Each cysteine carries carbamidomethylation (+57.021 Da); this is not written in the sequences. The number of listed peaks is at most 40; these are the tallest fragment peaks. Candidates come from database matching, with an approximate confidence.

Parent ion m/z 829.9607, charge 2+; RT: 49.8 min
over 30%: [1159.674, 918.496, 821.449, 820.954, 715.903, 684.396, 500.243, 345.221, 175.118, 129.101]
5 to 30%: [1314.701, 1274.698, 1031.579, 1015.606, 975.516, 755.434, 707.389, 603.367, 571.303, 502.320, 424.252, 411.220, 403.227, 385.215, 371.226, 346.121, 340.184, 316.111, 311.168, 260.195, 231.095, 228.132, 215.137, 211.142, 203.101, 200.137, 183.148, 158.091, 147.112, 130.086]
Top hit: IDRDKLYAPLEAVR
Conf.: 99%
PTMs: none
Formula: C74H123N21O22
Calculated mass: 1657.9152 Da
Share of listed intensity explained: 65%
Cleavages seen: 9 of 13
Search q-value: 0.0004
From protein: Large ribosomal subunit protein uL1 (rplA, P48950)
Position in protein: 15-28
Organism: Streptomyces coelicolor
Ion assignments:
y1-NH3: 158.09
y1: 175.12
internal PL-CO: 183.15
internal PL: 211.14
internal PLE: 340.18
y3: 345.22
b3: 385.22
internal APLE: 411.22
b4: 500.24
y6: 684.40
y12-NH3²⁺: 707.39
y12²⁺: 715.90
y7: 755.43
p-H2O²⁺: 820.95
p-NH3²⁺: 821.45
y8: 918.50
b8: 975.52
y9: 1031.58
y10: 1159.67
y11: 1274.70
b11: 1314.70

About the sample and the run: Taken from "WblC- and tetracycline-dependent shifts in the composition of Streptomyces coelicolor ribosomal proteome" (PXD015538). Organism: Streptomyces coelicolor A3(2). Cleavage enzyme: trypsin. Precursors were fragmented using HCD; instrument: Q Exactive.